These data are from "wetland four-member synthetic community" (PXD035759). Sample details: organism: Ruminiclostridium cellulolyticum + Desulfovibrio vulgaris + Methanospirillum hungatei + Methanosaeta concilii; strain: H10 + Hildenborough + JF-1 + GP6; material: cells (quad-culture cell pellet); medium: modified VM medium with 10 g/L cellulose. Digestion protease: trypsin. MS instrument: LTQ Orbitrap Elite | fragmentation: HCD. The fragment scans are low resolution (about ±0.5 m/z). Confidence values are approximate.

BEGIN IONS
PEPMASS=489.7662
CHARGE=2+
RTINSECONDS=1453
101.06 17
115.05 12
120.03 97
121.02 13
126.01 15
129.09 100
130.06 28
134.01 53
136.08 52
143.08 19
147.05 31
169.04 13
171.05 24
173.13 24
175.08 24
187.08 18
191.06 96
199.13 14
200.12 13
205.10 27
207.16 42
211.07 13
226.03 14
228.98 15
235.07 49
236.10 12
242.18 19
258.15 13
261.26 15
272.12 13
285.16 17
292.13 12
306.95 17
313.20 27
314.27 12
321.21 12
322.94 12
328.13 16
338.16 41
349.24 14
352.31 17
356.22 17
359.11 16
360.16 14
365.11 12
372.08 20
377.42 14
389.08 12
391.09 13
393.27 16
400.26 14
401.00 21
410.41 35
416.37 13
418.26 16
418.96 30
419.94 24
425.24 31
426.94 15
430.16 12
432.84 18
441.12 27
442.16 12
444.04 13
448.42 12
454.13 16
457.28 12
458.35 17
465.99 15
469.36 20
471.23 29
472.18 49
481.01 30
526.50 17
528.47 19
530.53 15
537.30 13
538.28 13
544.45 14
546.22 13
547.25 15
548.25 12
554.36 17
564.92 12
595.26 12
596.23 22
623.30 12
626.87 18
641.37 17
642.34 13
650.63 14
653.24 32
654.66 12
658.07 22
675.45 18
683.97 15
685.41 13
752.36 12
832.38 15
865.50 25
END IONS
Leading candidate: IKQALSFGD, probability 0.99
Calculated monoisotopic mass: 977.5182 Da | Error: -0.4 ppm | Intensity explained: 22% | Bond coverage: 7 of 8 | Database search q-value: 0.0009 | Precursor neutral mass: 977.518 Da | Termini: one end was not made by the enzyme | Order taken from the database: Q3-A4
Explained peaks: 134.01 y1; 191.06 y2; 338.16 y3; 425.24 y4; 538.28 y5; 865.50 y8; 242.18 b2; 554.36 b5; 641.37 b6; 352.31 b3-18; 537.30 b5-17; 481.01 precursor-18^2+; 120.03 imm. F